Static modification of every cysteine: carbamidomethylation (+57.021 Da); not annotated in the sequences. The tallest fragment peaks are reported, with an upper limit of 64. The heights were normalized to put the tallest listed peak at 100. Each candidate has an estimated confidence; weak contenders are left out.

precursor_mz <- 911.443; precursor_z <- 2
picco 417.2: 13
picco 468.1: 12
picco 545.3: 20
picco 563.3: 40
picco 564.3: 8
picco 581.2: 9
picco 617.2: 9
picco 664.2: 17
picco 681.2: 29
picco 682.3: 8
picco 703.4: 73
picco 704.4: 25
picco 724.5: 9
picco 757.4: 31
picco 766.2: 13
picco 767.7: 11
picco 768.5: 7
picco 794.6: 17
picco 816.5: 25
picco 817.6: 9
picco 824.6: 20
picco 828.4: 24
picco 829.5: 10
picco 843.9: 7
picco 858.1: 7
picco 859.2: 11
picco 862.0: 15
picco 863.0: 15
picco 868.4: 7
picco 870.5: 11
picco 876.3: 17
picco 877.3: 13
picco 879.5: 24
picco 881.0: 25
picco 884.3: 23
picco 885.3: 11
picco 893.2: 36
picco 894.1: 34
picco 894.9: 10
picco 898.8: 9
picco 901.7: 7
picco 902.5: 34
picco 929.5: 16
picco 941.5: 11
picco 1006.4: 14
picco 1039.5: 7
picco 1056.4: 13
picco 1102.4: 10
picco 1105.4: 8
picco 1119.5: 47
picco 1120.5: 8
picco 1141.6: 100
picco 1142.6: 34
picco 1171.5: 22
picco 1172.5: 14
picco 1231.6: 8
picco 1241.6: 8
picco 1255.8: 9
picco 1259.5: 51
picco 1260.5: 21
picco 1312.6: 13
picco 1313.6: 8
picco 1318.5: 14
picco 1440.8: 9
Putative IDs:
#1 YAM(ox)QGNPDLIGTGALER | 99%
Formula: C77H124N22O27S | Calculated monoisotopic mass: 1820.8727 Da | Share of listed intensity explained: 51% | Backbone bonds with an ion: 10 of 16 | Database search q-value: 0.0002 | Order taken from the database: Y1-A2, P7-D8, G11-T12, G13-A14, L15-R17
Fragment matches: 417.2 -> y3 +LER, 545.3 -> y5 +GA, 703.4 -> y7 +GT, 816.5 -> y8 +I, 929.5 -> y9 +L, 1141.6 -> y11 +PD, 1255.8 -> y12 +N, 1312.6 -> y13 +G, 1440.8 -> y14 +Q, 794.6 -> y15^2+ +M(ox), 681.2 -> b6, 1006.4 -> b9 +PDL, 1119.5 -> b10 +I, 664.2 -> b6-17, 876.3 -> b8-17, 1102.4 -> b10-17, 1259.5 -> b12-18, 902.5 -> p-18^2+, 682.3 -> b6 13C, 704.4 -> y7 13C, 817.6 -> y8 13C, 1120.5 -> b10 13C, 1142.6 -> y11 13C, 1313.6 -> y13 13C

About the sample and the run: Proteolysis was carried out with trypsin. Fragmentation method: CID. Expect fragment mass errors of up to 0.5 m/z.